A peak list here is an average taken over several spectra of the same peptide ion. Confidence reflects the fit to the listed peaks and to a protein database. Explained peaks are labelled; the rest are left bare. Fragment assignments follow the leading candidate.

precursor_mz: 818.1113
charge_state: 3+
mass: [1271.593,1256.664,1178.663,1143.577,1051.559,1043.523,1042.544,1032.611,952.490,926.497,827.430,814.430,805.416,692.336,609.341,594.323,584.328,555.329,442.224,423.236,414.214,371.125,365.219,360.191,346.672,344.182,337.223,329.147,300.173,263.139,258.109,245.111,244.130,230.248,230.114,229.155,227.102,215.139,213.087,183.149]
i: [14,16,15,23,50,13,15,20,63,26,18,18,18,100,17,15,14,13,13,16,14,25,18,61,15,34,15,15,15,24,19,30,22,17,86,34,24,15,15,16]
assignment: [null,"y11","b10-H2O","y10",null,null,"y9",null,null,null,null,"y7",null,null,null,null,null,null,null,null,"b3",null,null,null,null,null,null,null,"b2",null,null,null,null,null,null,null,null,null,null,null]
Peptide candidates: {"LWNISLIDQLITEVIQSSHSR": 0.90}
Elemental formula: C109H178N30O34
Monoisotopic mass: 2451.3122 Da
Intensity explained: 11%
Cleavages seen: 6 of 20
Order taken from the database: L1-W2, I4-L10, E13-V14, I15-R21

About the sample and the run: Sample from Escherichia coli. Fragment ions were generated by HCD.